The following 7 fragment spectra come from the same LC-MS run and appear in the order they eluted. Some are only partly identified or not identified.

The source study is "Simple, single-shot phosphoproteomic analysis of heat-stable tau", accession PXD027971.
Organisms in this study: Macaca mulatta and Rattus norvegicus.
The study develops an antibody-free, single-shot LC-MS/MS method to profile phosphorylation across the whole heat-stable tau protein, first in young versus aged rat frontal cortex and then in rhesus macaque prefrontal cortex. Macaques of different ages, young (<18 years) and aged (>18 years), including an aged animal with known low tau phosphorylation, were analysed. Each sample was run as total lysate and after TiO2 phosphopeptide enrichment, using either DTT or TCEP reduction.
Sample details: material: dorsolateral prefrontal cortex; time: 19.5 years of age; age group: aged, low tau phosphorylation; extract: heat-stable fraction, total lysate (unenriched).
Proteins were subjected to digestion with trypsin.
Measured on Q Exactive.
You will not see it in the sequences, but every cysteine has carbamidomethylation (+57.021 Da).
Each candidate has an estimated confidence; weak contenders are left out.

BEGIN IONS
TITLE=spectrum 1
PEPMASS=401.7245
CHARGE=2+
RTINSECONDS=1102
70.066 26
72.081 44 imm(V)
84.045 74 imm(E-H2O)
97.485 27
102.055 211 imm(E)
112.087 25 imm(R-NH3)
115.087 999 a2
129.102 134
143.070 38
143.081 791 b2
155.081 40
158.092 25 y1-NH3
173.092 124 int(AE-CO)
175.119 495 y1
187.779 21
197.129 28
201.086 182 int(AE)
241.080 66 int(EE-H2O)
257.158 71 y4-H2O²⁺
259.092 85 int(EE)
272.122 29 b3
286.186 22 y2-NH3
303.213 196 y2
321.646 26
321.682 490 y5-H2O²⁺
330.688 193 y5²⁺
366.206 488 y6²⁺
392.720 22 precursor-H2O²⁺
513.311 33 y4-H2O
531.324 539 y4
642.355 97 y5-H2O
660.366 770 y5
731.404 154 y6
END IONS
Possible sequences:
#1 AAEEVKR (80%)

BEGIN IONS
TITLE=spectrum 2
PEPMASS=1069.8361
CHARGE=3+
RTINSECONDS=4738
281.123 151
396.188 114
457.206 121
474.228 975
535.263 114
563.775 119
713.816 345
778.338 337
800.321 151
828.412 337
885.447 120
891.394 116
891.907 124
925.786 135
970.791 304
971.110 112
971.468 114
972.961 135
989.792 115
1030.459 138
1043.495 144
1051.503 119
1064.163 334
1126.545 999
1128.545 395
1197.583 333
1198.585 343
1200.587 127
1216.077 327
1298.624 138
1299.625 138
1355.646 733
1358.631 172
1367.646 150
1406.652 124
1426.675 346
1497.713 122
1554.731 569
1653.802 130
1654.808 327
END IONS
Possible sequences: not identified

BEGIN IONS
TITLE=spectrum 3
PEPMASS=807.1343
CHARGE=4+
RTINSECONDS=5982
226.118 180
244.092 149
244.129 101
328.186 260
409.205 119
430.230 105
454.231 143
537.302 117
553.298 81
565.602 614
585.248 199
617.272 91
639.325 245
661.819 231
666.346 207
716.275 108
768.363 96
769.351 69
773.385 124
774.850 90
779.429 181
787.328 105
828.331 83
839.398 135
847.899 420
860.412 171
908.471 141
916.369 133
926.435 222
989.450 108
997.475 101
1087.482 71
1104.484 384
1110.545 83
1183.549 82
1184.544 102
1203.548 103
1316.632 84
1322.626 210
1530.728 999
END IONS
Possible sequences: no reliable match

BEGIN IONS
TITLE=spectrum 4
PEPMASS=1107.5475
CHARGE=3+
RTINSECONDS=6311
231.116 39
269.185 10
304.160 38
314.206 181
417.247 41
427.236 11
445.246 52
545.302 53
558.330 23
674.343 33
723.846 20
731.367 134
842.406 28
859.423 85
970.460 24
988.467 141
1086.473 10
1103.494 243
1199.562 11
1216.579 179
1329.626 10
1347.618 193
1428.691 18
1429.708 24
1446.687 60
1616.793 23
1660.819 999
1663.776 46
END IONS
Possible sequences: none found

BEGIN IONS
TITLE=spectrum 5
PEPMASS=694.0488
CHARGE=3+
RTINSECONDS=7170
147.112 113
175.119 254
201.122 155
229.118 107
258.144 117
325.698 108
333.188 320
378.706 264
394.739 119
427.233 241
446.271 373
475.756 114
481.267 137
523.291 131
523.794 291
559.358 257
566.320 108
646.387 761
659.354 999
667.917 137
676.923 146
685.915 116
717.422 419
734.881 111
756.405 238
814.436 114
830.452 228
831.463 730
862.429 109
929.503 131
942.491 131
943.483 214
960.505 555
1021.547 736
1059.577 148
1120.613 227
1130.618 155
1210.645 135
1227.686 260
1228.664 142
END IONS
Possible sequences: unassigned

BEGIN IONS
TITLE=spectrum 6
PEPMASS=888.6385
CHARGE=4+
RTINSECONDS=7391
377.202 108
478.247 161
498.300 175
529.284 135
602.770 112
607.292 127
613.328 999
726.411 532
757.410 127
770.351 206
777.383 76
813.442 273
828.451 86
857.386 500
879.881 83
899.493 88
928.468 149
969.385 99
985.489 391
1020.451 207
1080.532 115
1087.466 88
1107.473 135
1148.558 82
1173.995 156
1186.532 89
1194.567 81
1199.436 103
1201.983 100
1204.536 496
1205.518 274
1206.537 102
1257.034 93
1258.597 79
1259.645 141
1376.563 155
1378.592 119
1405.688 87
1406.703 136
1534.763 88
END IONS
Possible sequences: none found

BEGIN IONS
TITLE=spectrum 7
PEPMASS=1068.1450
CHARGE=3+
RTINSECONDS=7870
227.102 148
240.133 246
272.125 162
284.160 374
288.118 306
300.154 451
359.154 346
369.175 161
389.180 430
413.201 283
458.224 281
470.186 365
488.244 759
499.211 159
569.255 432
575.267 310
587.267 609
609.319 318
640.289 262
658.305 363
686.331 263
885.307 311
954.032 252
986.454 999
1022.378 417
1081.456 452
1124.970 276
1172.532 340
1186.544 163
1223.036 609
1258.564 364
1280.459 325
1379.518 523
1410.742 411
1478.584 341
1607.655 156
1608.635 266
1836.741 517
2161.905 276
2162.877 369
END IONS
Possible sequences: none found